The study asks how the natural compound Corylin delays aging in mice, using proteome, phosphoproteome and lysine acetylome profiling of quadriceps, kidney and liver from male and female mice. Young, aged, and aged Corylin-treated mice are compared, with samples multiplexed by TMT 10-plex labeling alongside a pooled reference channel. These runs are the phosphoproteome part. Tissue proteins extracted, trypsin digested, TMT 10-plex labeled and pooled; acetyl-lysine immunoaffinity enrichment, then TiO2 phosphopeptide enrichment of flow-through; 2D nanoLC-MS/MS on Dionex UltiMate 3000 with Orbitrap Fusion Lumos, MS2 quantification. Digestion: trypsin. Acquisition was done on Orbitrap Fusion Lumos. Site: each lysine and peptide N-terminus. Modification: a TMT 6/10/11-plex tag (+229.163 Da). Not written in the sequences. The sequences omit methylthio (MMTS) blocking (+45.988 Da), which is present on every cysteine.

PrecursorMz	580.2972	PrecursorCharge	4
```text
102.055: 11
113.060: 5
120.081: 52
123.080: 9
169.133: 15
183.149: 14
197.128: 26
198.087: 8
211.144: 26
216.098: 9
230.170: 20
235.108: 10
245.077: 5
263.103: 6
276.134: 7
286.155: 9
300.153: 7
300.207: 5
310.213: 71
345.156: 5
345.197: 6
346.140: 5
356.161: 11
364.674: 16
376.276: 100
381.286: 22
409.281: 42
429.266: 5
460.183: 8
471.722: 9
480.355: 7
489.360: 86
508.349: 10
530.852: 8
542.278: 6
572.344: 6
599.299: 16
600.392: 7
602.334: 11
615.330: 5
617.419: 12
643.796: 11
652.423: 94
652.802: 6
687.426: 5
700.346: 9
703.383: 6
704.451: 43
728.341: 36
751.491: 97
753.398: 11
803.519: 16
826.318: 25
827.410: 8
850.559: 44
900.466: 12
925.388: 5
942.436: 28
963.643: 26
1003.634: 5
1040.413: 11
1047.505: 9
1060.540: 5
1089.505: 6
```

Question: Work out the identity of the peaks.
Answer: 376.276 is y1; 489.360 is y2; 617.419 is y3; 704.451 is y4; 803.519 is y5; 1003.634 is y7; 345.197 is b1; 826.318 is b5; 925.388 is b6; 1040.413 is b7; 600.392 is y3-NH3; 687.426 is y4-NH3; 542.278 is b3-H3PO4; 599.299 is b4-H3PO4; 728.341 is b5-H3PO4; 827.410 is b6-H3PO4; 942.436 is b7-H3PO4; 1089.505 is b8-H3PO4; 102.055 is imm E; 120.081 is imm F; 230.170 is tag ion

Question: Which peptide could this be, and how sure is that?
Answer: DQS(ph)GEVDFQSLVSQLK
Confidence: 99%

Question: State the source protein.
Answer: Phosphorylase b kinase regulatory subunit alpha, skeletal muscle isoform (Phka1, P18826), residues 757 to 772.